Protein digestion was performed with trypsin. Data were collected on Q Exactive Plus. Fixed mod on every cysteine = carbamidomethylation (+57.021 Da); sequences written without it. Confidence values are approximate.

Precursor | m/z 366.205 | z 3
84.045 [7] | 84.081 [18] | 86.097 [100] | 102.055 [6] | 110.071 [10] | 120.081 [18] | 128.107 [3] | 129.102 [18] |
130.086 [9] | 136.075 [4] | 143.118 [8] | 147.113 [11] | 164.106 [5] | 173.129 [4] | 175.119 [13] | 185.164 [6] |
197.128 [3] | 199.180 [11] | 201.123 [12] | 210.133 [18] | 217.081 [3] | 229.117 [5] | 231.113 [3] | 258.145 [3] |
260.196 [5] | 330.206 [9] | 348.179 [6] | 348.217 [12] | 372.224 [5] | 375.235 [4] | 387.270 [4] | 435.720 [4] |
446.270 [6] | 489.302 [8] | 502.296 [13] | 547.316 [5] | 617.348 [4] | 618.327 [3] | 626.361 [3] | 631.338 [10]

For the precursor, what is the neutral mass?
1095.593 Da, obtained as 3 × (m/z − 1.00728).

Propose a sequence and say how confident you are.
- LIDEHTQLK (prob. 0.99)

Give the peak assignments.
84.045 -> E-H2O immonium, 84.081 -> K-NH3 immonium, 86.097 -> L/I immonium, 102.055 -> E immonium, 110.071 -> H immonium, 129.102 -> y1-H2O, 130.086 -> y1-NH3, 147.113 -> y1, 199.180 -> a2, 260.196 -> y2, 435.720 -> y7^2+, 489.302 -> y4, 626.361 -> y5

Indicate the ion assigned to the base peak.
For m/z 86.097, the assignment is L/I immonium: the immonium ion of leucine or isoleucine.